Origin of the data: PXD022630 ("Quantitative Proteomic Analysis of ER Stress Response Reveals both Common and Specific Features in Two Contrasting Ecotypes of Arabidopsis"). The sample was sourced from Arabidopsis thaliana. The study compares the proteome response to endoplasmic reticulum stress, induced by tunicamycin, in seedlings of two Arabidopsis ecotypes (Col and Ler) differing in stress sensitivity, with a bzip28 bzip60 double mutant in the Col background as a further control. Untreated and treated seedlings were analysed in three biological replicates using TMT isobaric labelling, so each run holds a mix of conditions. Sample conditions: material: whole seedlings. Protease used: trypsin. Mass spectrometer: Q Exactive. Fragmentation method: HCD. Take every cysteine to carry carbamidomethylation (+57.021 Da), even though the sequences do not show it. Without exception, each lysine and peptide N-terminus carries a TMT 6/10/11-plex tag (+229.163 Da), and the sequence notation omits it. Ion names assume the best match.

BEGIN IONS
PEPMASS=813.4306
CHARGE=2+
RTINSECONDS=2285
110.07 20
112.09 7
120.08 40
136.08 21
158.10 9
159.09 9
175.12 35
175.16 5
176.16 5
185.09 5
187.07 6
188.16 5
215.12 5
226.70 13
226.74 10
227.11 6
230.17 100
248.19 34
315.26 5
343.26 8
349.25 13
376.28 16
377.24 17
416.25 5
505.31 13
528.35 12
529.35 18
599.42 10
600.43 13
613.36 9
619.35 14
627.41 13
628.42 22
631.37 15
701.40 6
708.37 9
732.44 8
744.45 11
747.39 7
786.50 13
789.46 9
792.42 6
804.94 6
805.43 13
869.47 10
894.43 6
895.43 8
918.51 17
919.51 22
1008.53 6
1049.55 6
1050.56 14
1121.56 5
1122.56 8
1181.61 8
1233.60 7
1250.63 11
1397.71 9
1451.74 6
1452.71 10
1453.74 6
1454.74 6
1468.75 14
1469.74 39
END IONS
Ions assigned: 112.09 Imm-R-NH3, 120.08 Imm-F, 158.10 y(1)-NH3, 175.12 y(1), 215.12 y(2)-NH3, 230.17 cleaved tag, 349.25 a(1), 377.24 b(1), 505.31 b(2), 619.35 b(3), 708.37 y(6), 732.44 b(4), 789.46 b(5), 894.43 y(8), 918.51 b(6), 1049.55 b(7), 1121.56 y(10), 1451.74 b(11)
Possible identities: {"FQNLGEMMTLGR": "99%"}
Modified residues: only the fixed ones | Formula: C67[13C]4H117N18[15N]O20S2 | Theoretical neutral mass: 1624.8268 Da | Cleavages seen: 8 of 11 | Residues the ladder does not order: M8-G11